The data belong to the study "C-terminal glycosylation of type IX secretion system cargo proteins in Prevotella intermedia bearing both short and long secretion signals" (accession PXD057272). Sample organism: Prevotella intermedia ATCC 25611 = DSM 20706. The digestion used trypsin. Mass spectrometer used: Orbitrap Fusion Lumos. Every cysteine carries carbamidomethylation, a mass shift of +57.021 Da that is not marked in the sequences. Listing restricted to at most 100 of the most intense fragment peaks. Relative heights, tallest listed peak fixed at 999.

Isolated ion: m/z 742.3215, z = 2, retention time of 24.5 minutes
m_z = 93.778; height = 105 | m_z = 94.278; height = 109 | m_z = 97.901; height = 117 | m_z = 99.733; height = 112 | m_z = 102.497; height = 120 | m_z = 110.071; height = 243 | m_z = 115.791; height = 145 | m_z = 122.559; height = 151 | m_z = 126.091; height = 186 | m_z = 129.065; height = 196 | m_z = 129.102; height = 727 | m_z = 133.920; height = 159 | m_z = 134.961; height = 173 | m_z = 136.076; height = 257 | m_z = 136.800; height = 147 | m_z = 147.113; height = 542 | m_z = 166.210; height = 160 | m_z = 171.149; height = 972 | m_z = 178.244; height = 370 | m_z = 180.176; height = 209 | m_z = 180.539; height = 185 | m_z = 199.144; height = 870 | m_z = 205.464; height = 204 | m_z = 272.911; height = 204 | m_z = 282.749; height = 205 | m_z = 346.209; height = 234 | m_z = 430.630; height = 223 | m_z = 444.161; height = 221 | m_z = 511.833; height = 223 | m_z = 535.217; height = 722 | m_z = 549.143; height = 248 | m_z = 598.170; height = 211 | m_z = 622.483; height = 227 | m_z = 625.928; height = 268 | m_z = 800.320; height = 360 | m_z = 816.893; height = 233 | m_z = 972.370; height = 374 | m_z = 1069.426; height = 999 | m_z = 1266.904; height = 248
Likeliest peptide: VVTDPGDSENCYK
P(correct): 90%
Theoretical neutral mass: 1482.6297 Da; Bond coverage: 5 of 12; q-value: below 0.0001; Residues the ladder does not order: T3-D4, G6-D7, S8-Y12
Fragment ions: {"y1": 147.113, "y6": 800.320, "y8": 972.370, "y9": 1069.426, "y9^2": 535.217, "b2": 199.144, "y1-18": 129.102, "a2": 171.149, "immonium Y": 136.076}